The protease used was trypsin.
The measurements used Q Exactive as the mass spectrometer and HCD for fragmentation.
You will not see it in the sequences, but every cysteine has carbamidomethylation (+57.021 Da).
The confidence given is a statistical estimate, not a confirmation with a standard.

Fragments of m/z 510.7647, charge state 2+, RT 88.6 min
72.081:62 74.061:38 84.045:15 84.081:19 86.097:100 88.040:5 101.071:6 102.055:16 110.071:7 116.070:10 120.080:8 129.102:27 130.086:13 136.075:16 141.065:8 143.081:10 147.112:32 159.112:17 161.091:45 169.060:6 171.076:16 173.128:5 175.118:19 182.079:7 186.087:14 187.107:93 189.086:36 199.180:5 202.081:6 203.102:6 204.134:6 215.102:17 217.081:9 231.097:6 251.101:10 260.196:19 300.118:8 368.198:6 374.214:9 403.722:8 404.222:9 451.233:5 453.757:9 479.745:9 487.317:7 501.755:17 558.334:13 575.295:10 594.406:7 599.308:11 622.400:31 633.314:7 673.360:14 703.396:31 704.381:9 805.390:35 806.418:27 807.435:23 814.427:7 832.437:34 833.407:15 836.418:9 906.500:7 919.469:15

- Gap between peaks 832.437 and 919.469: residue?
  Gap of 87.032 observed, consistent with residue mass 87.032 for serine (S).

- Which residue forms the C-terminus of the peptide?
  That is lysine (K).

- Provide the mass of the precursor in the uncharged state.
  1019.515 Da, the result of (m/z minus 1.00728) times 2.

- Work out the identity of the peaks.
  147.112,y1 +K
260.196,y2 +L
487.317,y4 +NL
703.396,y6 +SE
832.437,y7 +E
919.469,y8 +S
189.086,b2 +TS
129.102,y1-H2O
130.086,y1-NH3
814.427,y7-H2O
451.233,y8-H2O++
171.076,b2-H2O
300.118,b3-H2O
74.061,a1
161.091,a2
501.755,parent-H2O++
84.045,imm E-H2O
84.081,imm K-NH3
86.097,imm L/I
102.055,imm E

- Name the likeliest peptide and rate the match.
  TSESENLLK (99%)

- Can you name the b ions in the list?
  b2.